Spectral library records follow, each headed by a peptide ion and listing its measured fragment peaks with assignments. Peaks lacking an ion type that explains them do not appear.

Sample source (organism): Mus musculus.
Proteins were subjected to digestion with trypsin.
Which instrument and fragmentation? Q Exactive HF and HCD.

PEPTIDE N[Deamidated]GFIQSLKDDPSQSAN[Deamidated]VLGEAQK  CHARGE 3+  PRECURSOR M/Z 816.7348
{101.071, 8} "immonium Q"
{120.081, 100} "immonium F"
{129.102, 24} "y1-18"
{130.086, 5} "y1-17"
{145.061, 4} "a2"
{147.113, 5} "y1"
{173.055, 5} "b2"
{185.092, 4} "internal-PS"
{200.102, 5} "internal-AQ"
{242.149, 6} "internal-IQ"
{257.160, 5} "y2-18"
{258.145, 9} "y2-17"
{292.129, 21} "a3"
{295.138, 3} "internal-PSQ-18"
{313.150, 4} "internal-PSQ"
{320.124, 53} "b3"
{346.208, 19} "y3"
{371.190, 4} "internal-LGEA"
{405.212, 14} "a4"
{433.207, 11} "b4"
{532.272, 33} "y5"
{645.356, 31} "y6"
{744.421, 12} "y7"
{859.450, 22} "y8"
{930.486, 11} "y9"
{1017.520, 20} "y10"
{1119.526, 14} "b10"
{1128.558, 5} "y11-17"
{1145.577, 5} "y11"
{1329.660, 10} "y13"
Probability correct: 0.98